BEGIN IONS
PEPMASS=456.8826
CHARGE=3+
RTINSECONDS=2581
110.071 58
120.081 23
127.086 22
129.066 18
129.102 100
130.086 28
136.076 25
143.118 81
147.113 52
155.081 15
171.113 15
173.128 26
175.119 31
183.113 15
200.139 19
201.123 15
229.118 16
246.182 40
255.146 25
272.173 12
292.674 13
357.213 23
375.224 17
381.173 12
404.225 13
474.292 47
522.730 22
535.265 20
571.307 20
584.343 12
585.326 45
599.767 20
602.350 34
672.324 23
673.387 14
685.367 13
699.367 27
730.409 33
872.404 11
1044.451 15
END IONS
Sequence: GIGPGDAEHMTQR
Confidence in the match: 99%
Modifications: none | Matched intensity: 32% | Backbone bonds with an ion: 8 of 12 | Precursor neutral mass: 1367.626 Da | Termini: one end was not made by the enzyme | Residues whose order the peaks leave open: G1-I2, G5-D6, A7-E8, T11-Q12
What each peak is: y1 at 175.119; y3 at 404.225; y4 at 535.265; y5 at 672.324; y7 at 872.404; y9 at 1044.451; y9++ at 522.730; y10+++ at 381.173; y11++ at 599.767; b2 at 171.113; a2 at 143.118; a3 at 200.139; immonium H at 110.071

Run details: Proteolysis was carried out with trypsin. Setup: Orbitrap Exploris 480, HCD.